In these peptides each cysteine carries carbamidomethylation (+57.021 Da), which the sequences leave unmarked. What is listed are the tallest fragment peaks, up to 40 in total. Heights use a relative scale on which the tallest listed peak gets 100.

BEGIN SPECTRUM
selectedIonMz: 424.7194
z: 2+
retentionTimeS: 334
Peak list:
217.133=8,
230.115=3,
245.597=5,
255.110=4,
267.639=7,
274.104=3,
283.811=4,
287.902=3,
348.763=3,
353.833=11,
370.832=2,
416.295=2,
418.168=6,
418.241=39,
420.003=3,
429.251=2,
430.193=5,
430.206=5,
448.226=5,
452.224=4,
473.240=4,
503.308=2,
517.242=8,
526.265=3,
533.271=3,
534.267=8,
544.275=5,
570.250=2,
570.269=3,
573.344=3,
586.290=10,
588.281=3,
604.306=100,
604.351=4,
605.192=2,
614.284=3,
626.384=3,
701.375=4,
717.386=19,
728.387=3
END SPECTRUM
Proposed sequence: MLADKDR
Match confidence: almost certain
Lower-ranked matches: -
Mods: none; Calculated monoisotopic mass: 847.4222 Da; Precursor error: +2.4 ppm; Share of listed intensity explained: 59%; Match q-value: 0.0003; Protein: NADH-quinone oxidoreductase subunit F (nuoF, Q57DU6); Protein positions: 1-7; Residues the ladder does not order: K5-R7
Fragment assignments: 217.133: a2; 418.241: y3; 430.193: internal ADKD; 533.271: y4; 586.290: y5-H2O; 604.306: y5; 717.386: y6

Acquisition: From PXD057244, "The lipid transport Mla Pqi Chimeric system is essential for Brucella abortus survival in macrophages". The material is from Brucella abortus. Experimental condition: material: cell lysate; extract: Strep-tag affinity pull-down of MpcA (MagStrep XT beads). Protease for the digest: trypsin. Note that the instrument was timsTOF Pro.